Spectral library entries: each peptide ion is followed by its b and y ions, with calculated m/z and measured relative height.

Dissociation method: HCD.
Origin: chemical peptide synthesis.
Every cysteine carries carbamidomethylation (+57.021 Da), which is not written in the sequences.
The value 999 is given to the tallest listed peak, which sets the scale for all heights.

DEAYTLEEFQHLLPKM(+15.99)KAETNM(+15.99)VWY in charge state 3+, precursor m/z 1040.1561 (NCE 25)
245.0768 | 755 b2,
316.1139 | 999 b3,
368.1605 | 732 y2,
479.1772 | 222 b4,
580.2249 | 138 b5,
682.2937 | 116 b11 2+,
693.3090 | 142 b6,
765.3600 | 334 y12 2+,
821.9020 | 155 y13 2+,
1084.5370 | 135 y17 2+,
1213.5796 | 287 y19 2+,
1270.1216 | 245 y20 2+,
1320.6455 | 224 y21 2+,
1376.1538 | 352 b23 2+,
1402.1771 | 176 y22 2+

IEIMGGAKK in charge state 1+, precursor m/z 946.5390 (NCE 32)
147.1128 | 49 y1,
243.1339 | 489 b2,
275.2078 | 343 y2,
346.2449 | 274 y3,
356.2180 | 379 b3,
403.2664 | 338 y4,
460.2878 | 855 y5,
544.2800 | 51 b5,
591.3283 | 662 y6,
601.3014 | 157 b6,
672.3385 | 534 b7,
704.4124 | 999 y7,
800.4335 | 335 b8,
833.4550 | 136 y8

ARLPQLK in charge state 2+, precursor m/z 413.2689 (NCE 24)
147.1128 | 531 y1,
219.6448 | 12 b4 2+,
228.1455 | 91 b2,
260.1969 | 293 y2,
283.6741 | 282 b5 2+,
340.2161 | 42 b6 2+,
341.2296 | 125 b3,
377.7503 | 19 y6 2+,
388.2554 | 21 y3,
438.2823 | 32 b4,
485.3082 | 111 y4,
566.3409 | 999 b5,
598.3923 | 126 y5,
679.4250 | 731 b6

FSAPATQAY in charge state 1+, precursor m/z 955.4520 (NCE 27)
182.0812 | 34 y1,
235.1077 | 5 b2,
253.1183 | 12 y2,
306.1448 | 24 b3,
381.1768 | 80 y3,
403.1976 | 33 b4,
474.2347 | 60 b5,
482.2245 | 101 y4,
553.2617 | 12 y5,
575.2824 | 59 b6,
650.3144 | 999 y6,
703.3409 | 141 b7,
721.3515 | 188 y7,
774.3781 | 121 b8,
808.3835 | 4 y8

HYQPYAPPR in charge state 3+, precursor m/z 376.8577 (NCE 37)
175.1190 | 999 y1,
185.1159 | 89 y3 2+,
215.0977 | 21 b3 2+,
272.1717 | 566 y2,
301.1295 | 873 b2,
369.2245 | 929 y3,
429.1881 | 907 b3,
440.2616 | 918 y4,
526.2408 | 39 b4,
603.3250 | 132 y5,
689.3042 | 20 b5,
700.3777 | 17 y6

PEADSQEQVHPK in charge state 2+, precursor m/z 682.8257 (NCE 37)
147.1128 | 167 y1,
227.1026 | 999 b2,
244.1656 | 993 y2,
298.1397 | 298 b3,
381.2245 | 477 y3,
413.1667 | 340 b4,
476.7460 | 14 y8 2+,
480.2929 | 88 y4,
500.1987 | 56 b5,
534.2595 | 8 y9 2+,
561.2465 | 8 b10 2+,
569.7780 | 9 y10 2+,
608.3515 | 89 y5,
628.2573 | 75 b6,
737.3940 | 147 y6,
757.2999 | 91 b7,
865.4526 | 62 y7,
885.3585 | 124 b8,
952.4847 | 210 y8,
984.4269 | 57 b9,
1067.5116 | 145 y9,
1121.4858 | 79 b10,
1138.5487 | 265 y10,
1267.5913 | 148 y11

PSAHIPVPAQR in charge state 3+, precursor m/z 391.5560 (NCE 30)
175.1190 | 144 y1,
185.0921 | 53 b2,
197.0977 | 28 b4 2+,
236.1373 | 192 y4 2+,
253.6397 | 47 b5 2+,
302.1661 | 134 b6 2+,
303.1775 | 38 y2,
374.2146 | 75 y3,
393.1881 | 384 b4,
471.2674 | 999 y4,
506.2722 | 357 b5,
570.3358 | 34 y5,
667.3886 | 278 y6

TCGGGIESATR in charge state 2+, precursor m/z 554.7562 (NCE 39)
175.1190 | 219 y1,
262.0856 | 137 b2,
276.1666 | 24 y2,
347.2037 | 36 y3,
434.2358 | 256 y4,
504.2324 | 35 y10 2+,
563.2784 | 251 y5,
676.3624 | 76 y6,
733.3839 | 131 y7,
790.4053 | 249 y8,
847.4268 | 999 y9,
1007.4575 | 34 y10

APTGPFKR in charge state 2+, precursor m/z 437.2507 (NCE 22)
169.0972 | 122 b2,
175.1190 | 74 y1,
270.1448 | 68 b3,
274.1712 | 9 y4 2+,
302.6819 | 25 y5 2+,
303.2139 | 5 y2,
327.1663 | 42 b4,
353.2057 | 281 y6 2+,
401.7321 | 999 y7 2+,
547.3351 | 115 y4,
571.2875 | 7 b6,
604.3566 | 250 y5,
699.3824 | 47 b7,
705.4042 | 478 y6,
802.4570 | 42 y7

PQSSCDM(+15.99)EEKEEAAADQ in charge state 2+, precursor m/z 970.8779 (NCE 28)
147.0764 | 532 y1,
226.1186 | 999 b2,
262.1034 | 490 y2,
313.1506 | 257 b3,
333.1405 | 139 y3,
404.1776 | 148 y4,
475.2147 | 165 y5,
560.2133 | 113 b5,
675.2403 | 371 b6,
733.7741 | 214 b12 2+,
769.2927 | 316 b13 2+,
804.8113 | 272 b14 2+,
840.3298 | 206 b15 2+,
897.8433 | 892 b16 2+,
951.3182 | 179 b8,
990.4374 | 112 y9,
1080.3608 | 287 b9,
1208.4558 | 111 b10,
1266.5154 | 111 y11,
1466.5410 | 146 b12,
1537.5781 | 100 b13,
1541.5730 | 103 y13,
1608.6152 | 104 b14,
1715.6371 | 286 y15

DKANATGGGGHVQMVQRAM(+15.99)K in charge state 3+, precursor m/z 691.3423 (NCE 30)
147.1128 | 75 y1,
244.1292 | 471 b2,
294.1482 | 65 y2,
315.1663 | 345 b3,
358.1721 | 22 b8 2+,
365.1853 | 45 y3,
429.2092 | 113 b4,
483.7230 | 501 b11 2+,
500.2463 | 154 b5,
504.2599 | 44 y8 2+,
521.2864 | 70 y4,
533.2573 | 176 b12 2+,
553.7941 | 107 y9 2+,
597.2865 | 204 b13 2+,
601.2940 | 65 b6,
622.3235 | 73 y10 2+,
649.3450 | 185 y5,
650.8343 | 42 y11 2+,
658.3155 | 76 b7,
662.8068 | 67 b14 2+,
679.3450 | 83 y12 2+,
707.8557 | 140 y13 2+,
712.3410 | 25 b15 2+,
736.3665 | 515 y14 2+,
748.4134 | 167 y6,
786.8903 | 881 y15 2+,
822.4089 | 591 y16 2+,
829.3799 | 87 b10,
879.4304 | 999 y17 2+,
889.9394 | 29 b18 2+,
914.9489 | 966 y18 2+,
963.4571 | 23 b19 2+,
966.4388 | 102 b11,
1007.5125 | 328 y8,
1106.5809 | 100 y9